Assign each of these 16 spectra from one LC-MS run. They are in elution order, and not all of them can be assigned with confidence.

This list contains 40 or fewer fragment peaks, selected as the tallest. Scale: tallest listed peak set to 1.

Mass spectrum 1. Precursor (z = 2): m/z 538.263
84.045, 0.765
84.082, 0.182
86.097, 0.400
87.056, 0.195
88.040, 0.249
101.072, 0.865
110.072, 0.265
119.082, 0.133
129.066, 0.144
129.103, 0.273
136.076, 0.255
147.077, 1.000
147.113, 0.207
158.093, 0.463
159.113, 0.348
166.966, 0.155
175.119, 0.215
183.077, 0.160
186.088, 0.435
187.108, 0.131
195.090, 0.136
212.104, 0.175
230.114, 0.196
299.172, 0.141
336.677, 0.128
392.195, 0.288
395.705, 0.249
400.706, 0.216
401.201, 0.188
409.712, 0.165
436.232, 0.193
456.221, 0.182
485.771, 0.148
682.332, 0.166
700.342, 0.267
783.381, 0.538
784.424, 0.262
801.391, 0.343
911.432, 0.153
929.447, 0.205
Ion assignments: 84.045 -> immonium Q-NH3 | 86.097 -> immonium L/I | 87.056 -> a1 | 101.072 -> immonium Q | 110.072 -> immonium H | 129.066 -> y2-H2O | 136.076 -> immonium Y | 147.077 -> y2 | 158.093 -> a2 | 186.088 -> b2 | 212.104 -> internal-TQ-H2O | 230.114 -> internal-TQ | 299.172 -> b3 | 392.195 -> b7-H2O^2 | 401.201 -> b7^2 | 436.232 -> b4 | 456.221 -> b8-H2O^2 | 682.332 -> b6-H2O | 700.342 -> b6 | 783.381 -> b7-H2O | 801.391 -> b7 | 911.432 -> b8-H2O | 929.447 -> b8
First choice: NAIHTYTQAG
ID confidence: near certain, 99%
Explained intensity: 70%

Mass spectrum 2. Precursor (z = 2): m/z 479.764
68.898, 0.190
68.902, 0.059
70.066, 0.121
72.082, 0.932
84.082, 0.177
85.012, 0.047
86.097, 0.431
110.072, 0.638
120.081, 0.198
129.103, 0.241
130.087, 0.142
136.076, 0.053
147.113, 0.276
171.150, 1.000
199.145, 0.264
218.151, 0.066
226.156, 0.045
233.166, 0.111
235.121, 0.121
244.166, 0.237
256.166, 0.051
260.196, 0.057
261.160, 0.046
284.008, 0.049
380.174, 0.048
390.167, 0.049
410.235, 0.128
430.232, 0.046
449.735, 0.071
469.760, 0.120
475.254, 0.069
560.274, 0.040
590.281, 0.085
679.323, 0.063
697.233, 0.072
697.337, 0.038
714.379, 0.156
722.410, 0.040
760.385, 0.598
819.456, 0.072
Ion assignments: 72.082 -> immonium V | 84.082 -> immonium K-NH3 | 86.097 -> immonium L/I | 129.103 -> y1-H2O | 130.087 -> y1-NH3 | 147.113 -> y1 | 171.150 -> a2 | 199.145 -> b2 | 218.151 -> y2 | 256.166 -> b3 | 430.232 -> y8^2 | 475.254 -> y4 | 590.281 -> y5 | 760.385 -> y7
First choice: VVGLDQ(deam)QAK
ID confidence: toss-up, 50%
Also possible: VVGLDQQ(deam)AK - toss-up, 45%
The fragments leave the site open.

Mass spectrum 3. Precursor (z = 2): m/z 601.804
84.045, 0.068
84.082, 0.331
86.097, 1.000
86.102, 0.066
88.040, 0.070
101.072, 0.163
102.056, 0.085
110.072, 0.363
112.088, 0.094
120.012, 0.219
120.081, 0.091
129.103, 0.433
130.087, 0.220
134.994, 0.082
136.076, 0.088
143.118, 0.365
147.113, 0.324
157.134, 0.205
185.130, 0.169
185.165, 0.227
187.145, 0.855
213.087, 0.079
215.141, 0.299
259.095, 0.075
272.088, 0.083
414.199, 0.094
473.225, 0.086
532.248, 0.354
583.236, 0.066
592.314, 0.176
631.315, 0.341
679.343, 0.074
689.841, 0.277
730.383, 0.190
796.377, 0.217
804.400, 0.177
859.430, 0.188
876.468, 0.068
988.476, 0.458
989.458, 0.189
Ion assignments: 84.045 -> immonium E-H2O | 86.097 -> immonium L/I | 88.040 -> immonium D | 102.056 -> immonium E | 112.088 -> immonium R-NH3 | 187.145 -> a2 | 215.141 -> b2 | 259.095 -> internal-EE | 473.225 -> b4 | 532.248 -> y5 | 631.315 -> y6 | 730.383 -> y7 | 859.430 -> y8 | 988.476 -> y9
First choice: TIEEVVGRAND
ID confidence: near certain, 99%
Explained intensity: 46%

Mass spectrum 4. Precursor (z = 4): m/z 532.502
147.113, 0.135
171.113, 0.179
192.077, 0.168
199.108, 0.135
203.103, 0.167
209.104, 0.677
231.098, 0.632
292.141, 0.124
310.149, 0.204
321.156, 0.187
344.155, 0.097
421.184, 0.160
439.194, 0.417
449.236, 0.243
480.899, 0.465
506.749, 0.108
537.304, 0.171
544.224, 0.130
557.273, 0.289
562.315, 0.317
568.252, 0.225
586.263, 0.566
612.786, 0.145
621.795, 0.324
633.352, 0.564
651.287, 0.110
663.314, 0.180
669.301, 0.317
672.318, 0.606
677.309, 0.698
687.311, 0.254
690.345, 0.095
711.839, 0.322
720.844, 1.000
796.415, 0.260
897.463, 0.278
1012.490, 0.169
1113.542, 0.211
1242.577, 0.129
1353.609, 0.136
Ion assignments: 147.113 -> y1 | 171.113 -> internal-TP-CO | 199.108 -> internal-TP | 203.103 -> internal-TE-CO | 209.104 -> b2 | 231.098 -> internal-TE | 292.141 -> b3-H2O | 310.149 -> b3 | 344.155 -> b6^2 | 421.184 -> b4-H2O | 439.194 -> b4 | 449.236 -> y7^2 | 480.899 -> y12^3 | 506.749 -> y8^2 | 544.224 -> internal-PTETD | 557.273 -> y9^2 | 562.315 -> y4 | 568.252 -> b5-H2O | 586.263 -> b5 | 612.786 -> y10-H2O^2 | 621.795 -> y10^2 | 633.352 -> y5 | 663.314 -> y11-H2O^2 | 669.301 -> b6-H2O | 672.318 -> y11^2 | 687.311 -> b6 | 711.839 -> y12-H2O^2 | 720.844 -> y12^2 | 796.415 -> y6 | 897.463 -> y7 | 1012.490 -> y8 | 1113.542 -> y9 | 1242.577 -> y10
First choice: AHTEFTPTETDTYAC(cam)RVK
ID confidence: near certain, 99%
Explained intensity: 86%

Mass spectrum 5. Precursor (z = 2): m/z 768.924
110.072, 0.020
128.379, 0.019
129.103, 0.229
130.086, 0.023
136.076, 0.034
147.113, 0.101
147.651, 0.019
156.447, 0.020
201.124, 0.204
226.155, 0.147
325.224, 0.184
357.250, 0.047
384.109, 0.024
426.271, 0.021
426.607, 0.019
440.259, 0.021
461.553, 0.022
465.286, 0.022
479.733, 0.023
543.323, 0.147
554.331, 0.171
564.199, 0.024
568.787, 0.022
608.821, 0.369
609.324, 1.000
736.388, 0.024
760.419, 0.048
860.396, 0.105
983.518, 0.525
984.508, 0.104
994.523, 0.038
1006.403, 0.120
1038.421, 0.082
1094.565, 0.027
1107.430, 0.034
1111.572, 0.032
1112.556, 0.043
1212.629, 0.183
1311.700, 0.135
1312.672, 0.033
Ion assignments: 226.155 -> b2 | 325.224 -> b3 | 426.271 -> b4 | 440.259 -> b8^2 | 543.323 -> y5 | 554.331 -> b5 | 760.419 -> prec-NH3^2 | 983.518 -> y9 | 994.523 -> b9 | 1094.565 -> y10-NH3 | 1111.572 -> y10 | 1212.629 -> y11 | 1311.700 -> y12
First choice: PKVTQPEVDTPLGR
ID confidence: very likely, 90%
Explained intensity: 38%

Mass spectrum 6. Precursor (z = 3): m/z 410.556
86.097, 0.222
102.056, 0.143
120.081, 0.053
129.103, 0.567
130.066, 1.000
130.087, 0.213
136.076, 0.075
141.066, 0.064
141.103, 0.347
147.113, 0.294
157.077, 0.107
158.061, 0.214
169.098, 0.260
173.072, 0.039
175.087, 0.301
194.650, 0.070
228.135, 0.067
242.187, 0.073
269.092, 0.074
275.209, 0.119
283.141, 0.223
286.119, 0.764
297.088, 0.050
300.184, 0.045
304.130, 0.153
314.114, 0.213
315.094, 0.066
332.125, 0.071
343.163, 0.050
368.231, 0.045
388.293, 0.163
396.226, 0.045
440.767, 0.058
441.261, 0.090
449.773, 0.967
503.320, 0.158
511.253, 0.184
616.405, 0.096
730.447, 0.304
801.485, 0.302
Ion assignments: 86.097 -> immonium L/I | 102.056 -> a1 | 129.103 -> y1-H2O | 130.087 -> y1-NH3 | 141.103 -> internal-PA-CO | 147.113 -> y1 | 169.098 -> internal-PA | 194.650 -> y3^2 | 228.135 -> internal-NL | 242.187 -> internal-LK | 275.209 -> y2 | 283.141 -> internal-PAN | 300.184 -> y8^3 | 304.130 -> a2 | 314.114 -> b2-H2O | 332.125 -> b2 | 343.163 -> internal-NLD | 388.293 -> y3 | 396.226 -> internal-PANL | 440.767 -> y8-H2O^2 | 441.261 -> y8-NH3^2 | 449.773 -> y8^2 | 503.320 -> y4 | 511.253 -> internal-PANLD | 616.405 -> y5 | 730.447 -> y6 | 801.485 -> y7
First choice: EW(ox)PANLDLKK
ID confidence: likely, 75%

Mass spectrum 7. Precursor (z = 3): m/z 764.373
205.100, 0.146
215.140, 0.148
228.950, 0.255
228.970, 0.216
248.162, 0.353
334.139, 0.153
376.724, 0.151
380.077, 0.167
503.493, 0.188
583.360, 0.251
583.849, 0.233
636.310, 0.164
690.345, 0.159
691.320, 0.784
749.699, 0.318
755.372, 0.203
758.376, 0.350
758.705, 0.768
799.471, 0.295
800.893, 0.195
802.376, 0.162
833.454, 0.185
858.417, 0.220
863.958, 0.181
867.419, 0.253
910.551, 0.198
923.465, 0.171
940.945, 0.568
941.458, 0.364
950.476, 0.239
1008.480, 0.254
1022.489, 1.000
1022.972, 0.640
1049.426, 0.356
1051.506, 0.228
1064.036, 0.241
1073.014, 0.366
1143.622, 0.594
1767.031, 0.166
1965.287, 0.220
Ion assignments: 248.162 -> y2 | 691.320 -> b6 | 758.376 -> prec-H2O^3 | 758.705 -> prec-NH3^3 | 800.893 -> y13^2 | 858.417 -> y14^2 | 867.419 -> b15^2 | 940.945 -> b16^2 | 1022.489 -> b17^2 | 1049.426 -> b9 | 1073.014 -> b18^2 | 1143.622 -> y9
First choice: RFNSAN(deam)EDNVTQVRTFYTK
ID confidence: likely, 80%
Also possible: RFNSANEDN(deam)VTQVRTFYTK - long shot, 5%
The fragments leave the site open.

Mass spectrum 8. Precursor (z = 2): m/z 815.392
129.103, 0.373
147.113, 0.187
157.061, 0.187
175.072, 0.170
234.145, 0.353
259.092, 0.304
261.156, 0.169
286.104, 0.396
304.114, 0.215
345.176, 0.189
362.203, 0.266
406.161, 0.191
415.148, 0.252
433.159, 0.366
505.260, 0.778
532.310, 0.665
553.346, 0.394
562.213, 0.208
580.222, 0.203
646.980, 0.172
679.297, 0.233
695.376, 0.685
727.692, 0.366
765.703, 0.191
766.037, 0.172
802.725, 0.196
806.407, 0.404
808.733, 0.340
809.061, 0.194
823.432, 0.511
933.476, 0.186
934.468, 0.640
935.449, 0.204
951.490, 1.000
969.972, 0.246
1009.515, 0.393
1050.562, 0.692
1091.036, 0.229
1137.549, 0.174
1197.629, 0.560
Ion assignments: 129.103 -> y1-H2O | 147.113 -> y1 | 157.061 -> b2-H2O | 175.072 -> b2 | 234.145 -> y2 | 259.092 -> internal-EE | 286.104 -> b3-H2O | 304.114 -> b3 | 345.176 -> y3-NH3 | 362.203 -> y3 | 406.161 -> internal-EEF | 415.148 -> b4-H2O | 433.159 -> b4 | 532.310 -> y5 | 562.213 -> b5-H2O | 580.222 -> b5 | 679.297 -> b6 | 695.376 -> y6 | 806.407 -> y7-NH3 | 823.432 -> y7 | 933.476 -> y8-H2O | 934.468 -> y8-NH3 | 951.490 -> y8 | 1050.562 -> y9 | 1197.629 -> y10
First choice: SSEEFVQQYGLQSK
ID confidence: near certain, 99%
Explained intensity: 69%

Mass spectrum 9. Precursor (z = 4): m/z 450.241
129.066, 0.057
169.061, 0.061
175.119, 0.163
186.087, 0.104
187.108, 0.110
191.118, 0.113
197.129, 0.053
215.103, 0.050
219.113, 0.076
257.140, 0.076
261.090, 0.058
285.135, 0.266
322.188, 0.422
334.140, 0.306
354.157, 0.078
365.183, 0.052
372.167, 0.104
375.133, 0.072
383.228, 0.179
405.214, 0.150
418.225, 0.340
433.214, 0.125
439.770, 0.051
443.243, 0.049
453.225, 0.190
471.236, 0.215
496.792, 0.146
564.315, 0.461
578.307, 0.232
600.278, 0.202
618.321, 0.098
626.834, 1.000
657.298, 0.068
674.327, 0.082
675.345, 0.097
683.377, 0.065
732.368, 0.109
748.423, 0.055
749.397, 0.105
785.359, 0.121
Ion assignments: 175.119 -> y1 | 187.108 -> internal-DV-CO | 191.118 -> a2 | 215.103 -> internal-DV | 219.113 -> b2 | 261.090 -> internal-PM(diox) | 334.140 -> b3 | 375.133 -> internal-PM(diox)N | 383.228 -> y6^2 | 418.225 -> y10^3 | 439.770 -> y7^2 | 496.792 -> y8^2 | 578.307 -> y9^2 | 618.321 -> y10-NH3^2 | 626.834 -> y10^2 | 683.377 -> y11^2 | 748.423 -> y6-NH3
First choice: FADVIPM(diox)NLPHRVTR
ID confidence: very likely, 90%
Explained intensity: 49%

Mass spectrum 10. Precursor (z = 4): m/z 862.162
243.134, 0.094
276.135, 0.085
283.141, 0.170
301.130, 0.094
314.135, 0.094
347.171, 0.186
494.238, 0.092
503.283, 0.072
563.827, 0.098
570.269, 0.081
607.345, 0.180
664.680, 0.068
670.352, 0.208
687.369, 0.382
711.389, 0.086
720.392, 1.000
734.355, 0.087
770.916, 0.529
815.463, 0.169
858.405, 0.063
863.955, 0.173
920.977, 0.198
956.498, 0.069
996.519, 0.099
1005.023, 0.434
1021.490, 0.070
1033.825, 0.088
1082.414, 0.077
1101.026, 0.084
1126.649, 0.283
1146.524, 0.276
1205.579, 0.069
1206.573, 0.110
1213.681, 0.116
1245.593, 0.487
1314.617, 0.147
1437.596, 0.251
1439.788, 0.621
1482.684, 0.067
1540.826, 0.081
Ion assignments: none made
First choice: no reliable match

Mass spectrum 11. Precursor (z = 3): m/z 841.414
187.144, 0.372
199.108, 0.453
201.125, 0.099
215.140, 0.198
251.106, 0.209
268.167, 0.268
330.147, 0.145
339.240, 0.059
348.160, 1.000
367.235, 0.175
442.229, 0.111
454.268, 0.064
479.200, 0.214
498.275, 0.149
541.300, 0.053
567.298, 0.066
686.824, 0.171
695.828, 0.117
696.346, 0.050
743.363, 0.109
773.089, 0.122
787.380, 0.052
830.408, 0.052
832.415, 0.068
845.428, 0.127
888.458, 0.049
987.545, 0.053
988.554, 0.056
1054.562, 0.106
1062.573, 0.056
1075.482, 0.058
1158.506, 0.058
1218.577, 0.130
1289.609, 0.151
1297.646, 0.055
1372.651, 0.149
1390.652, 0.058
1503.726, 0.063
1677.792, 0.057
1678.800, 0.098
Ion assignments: 187.144 -> a2 | 199.108 -> internal-PT | 201.125 -> internal-LS | 215.140 -> b2 | 251.106 -> y2 | 268.167 -> internal-PAV | 330.147 -> y3-H2O | 348.160 -> y3 | 367.235 -> internal-PAVV | 479.200 -> y4 | 498.275 -> internal-PAVVM | 686.824 -> b12-H2O^2 | 695.828 -> b12^2 | 743.363 -> b13-H2O^2 | 787.380 -> b14-NH3^2 | 830.408 -> b15-H2O^2 | 845.428 -> y8 | 1218.577 -> b10 | 1289.609 -> b11 | 1372.651 -> b12-H2O | 1390.652 -> b12 | 1503.726 -> b13 | 1677.792 -> b15 | 1678.800 -> b15 13C
First choice: TITSQWKEEDATLSSPAVVMPTM
ID confidence: very likely, 90%
Explained intensity: 81%

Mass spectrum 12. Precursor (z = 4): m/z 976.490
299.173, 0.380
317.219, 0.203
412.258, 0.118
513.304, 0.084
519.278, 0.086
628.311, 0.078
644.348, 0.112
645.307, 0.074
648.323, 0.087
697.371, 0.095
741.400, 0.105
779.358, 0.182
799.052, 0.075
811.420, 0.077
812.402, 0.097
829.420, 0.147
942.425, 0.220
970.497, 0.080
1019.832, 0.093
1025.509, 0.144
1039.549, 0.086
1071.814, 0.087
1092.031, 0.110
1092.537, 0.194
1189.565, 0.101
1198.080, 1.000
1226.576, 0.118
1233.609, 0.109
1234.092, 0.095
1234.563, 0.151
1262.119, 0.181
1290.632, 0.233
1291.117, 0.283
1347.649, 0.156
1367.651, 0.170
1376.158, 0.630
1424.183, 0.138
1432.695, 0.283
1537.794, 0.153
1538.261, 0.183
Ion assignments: 299.173 -> b3 | 317.219 -> y3 | 412.258 -> b4 | 513.304 -> b5 | 519.278 -> y5 | 644.348 -> b6 | 648.323 -> y6 | 697.371 -> b7-H2O | 779.358 -> y7 | 799.052 -> y21^3 | 811.420 -> b8-H2O | 812.402 -> b8-NH3 | 829.420 -> b8 | 942.425 -> y8 | 1025.509 -> y29^3 | 1039.549 -> b10 | 1092.031 -> y19^2 | 1092.537 -> y19^2 13C | 1189.565 -> y21-NH3^2 | 1198.080 -> y21^2 | 1226.576 -> y10 | 1233.609 -> y22^2 | 1262.119 -> y23^2 | 1290.632 -> y24^2 | 1347.649 -> y25^2 | 1367.651 -> y26-NH3^2 | 1376.158 -> y26^2 | 1424.183 -> y27-NH3^2 | 1432.695 -> y27^2
First choice: GQILTMANPIIGNGGAPDTTARDELGLNK(ac)YMESDGIK
ID confidence: very likely, 90%
Explained intensity: 80%

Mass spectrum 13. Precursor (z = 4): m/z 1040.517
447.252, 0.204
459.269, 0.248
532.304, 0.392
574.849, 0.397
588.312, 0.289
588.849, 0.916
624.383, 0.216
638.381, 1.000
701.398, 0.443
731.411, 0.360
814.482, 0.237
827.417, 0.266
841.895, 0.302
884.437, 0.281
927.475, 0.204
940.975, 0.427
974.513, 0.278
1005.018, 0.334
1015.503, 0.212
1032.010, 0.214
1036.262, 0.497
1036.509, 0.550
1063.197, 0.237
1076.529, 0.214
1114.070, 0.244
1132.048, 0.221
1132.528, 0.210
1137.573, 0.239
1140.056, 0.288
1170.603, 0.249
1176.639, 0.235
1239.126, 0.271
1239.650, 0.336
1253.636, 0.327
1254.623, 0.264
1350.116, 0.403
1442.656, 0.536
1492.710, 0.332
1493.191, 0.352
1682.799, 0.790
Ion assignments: none made
First choice: no peptide assigned

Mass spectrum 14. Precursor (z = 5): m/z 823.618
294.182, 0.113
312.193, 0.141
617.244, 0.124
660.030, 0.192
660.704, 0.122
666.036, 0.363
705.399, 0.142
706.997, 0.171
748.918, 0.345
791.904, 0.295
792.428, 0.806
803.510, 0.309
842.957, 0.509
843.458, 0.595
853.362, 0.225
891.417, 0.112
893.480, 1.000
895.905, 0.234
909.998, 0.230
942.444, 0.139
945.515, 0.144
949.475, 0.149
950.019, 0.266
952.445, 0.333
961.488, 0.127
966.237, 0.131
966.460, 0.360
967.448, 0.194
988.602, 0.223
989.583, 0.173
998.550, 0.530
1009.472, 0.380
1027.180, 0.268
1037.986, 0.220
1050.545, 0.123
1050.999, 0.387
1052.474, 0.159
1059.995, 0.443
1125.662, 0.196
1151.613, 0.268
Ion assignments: none made
First choice: no reliable match

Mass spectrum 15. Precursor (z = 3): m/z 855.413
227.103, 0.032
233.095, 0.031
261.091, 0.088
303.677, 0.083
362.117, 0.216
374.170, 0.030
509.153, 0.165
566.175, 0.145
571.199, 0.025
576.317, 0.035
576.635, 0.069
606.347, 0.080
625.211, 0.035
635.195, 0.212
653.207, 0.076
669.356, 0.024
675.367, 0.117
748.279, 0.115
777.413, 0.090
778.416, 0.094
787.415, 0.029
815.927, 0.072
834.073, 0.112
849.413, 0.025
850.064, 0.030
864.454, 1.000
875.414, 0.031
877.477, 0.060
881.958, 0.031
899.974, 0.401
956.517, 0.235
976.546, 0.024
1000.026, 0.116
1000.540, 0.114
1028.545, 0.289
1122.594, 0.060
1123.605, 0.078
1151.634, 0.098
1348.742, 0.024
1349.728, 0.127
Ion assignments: 303.677 -> y4^2 | 362.117 -> b3 | 509.153 -> b4 | 566.175 -> b5 | 576.317 -> y9^2 | 606.347 -> y4 | 625.211 -> a6 | 635.195 -> b6-H2O | 653.207 -> b6 | 669.356 -> y11^2 | 748.279 -> b7-H2O | 778.416 -> y13-H2O^2 | 787.415 -> y13^2 | 815.927 -> y14^2 | 849.413 -> prec-H2O^3 | 864.454 -> y15^2 | 899.974 -> y16^2 | 956.517 -> y17^2 | 1000.026 -> y18^2 | 1028.545 -> y19^2 | 1151.634 -> y9
First choice: C(pyrocam)AFM(ox)GSLAPGHVADFLVADFRQR
ID confidence: likely, 70%

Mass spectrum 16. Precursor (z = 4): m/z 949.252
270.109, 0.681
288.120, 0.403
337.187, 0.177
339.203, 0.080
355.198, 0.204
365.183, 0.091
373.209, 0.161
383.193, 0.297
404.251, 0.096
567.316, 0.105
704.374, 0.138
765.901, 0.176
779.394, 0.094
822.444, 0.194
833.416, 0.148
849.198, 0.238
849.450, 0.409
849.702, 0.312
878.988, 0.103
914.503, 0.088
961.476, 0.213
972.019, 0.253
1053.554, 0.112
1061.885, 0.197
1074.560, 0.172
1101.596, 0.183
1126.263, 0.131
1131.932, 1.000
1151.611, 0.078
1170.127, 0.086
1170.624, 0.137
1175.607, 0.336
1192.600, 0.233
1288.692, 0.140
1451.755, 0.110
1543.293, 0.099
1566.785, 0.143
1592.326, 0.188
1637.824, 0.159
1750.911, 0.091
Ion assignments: 270.109 -> b3-H2O | 288.120 -> b3 | 339.203 -> internal-PIQ | 383.193 -> b4-H2O | 404.251 -> y4 | 567.316 -> y5 | 704.374 -> y6 | 833.416 -> y7 | 961.476 -> y8 | 1061.885 -> y28^3 | 1074.560 -> y9 | 1101.596 -> y19^2 | 1131.932 -> y30^3 | 1170.127 -> y20^2 | 1170.624 -> y20^2 13C | 1175.607 -> y10 | 1288.692 -> y11 | 1451.755 -> y12 | 1566.785 -> y13 | 1592.326 -> y28^2 | 1637.824 -> y14 | 1750.911 -> y15
First choice: EASIPIVN(-nh3)GLSDLYHPIQILADYLTLQEHYGSLK
ID confidence: likely, 65%

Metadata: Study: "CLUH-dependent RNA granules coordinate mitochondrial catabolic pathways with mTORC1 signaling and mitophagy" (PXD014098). The sample analysed here came from Mus musculus. The study asks how the mRNA-binding protein CLUH organises mitochondrial metabolism in liver cells in response to nutrients. Label-free proteomics compared primary hepatocytes from liver-specific Cluh knockout mice and wild-type littermates, under basal glucose-rich medium and after 2 h of HBSS starvation. The sample: material: primary hepatocytes; genotype: liver-specific Cluh knockout. The proteins had been digested by trypsin. Tandem mass spectra were obtained on Q Exactive by means of HCD fragmentation.